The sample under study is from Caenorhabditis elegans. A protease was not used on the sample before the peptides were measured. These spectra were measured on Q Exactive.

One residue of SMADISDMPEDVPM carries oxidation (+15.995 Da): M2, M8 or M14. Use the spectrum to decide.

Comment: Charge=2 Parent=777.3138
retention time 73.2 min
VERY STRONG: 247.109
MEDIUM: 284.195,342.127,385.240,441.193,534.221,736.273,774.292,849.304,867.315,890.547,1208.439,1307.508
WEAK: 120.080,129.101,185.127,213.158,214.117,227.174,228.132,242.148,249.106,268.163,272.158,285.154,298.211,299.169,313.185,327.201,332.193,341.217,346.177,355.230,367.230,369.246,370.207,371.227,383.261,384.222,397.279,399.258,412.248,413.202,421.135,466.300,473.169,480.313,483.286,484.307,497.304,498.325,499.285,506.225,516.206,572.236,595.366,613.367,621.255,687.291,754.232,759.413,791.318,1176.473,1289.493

Supporting ion data: b4 at 421.135, b5 at 534.221 and b7 at 736.273. Fit: M2, not M8. Compatible with y2 at 247.109, b8 at 867.315 and b11 at 1208.439: M2. Not compatible: M14. The answer is M2, corresponding to SM(ox)ADISDMPEDVPM.

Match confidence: 99%
Peak identities: 247.109 (y2), 342.127 (internal PED), 346.177 (y3), 421.135 (b4), 441.193 (internal PEDV), 473.169 (internal DMPE), 506.225 (a5), 516.206 (b5-H2O), 534.221 (b5), 572.236 (y5-H2O), 621.255 (b6), 687.291 (y6), 736.273 (b7), 849.304 (b8-H2O), 867.315 (b8), 1208.439 (b11), 1289.493 (b12-H2O), 1307.508 (b12)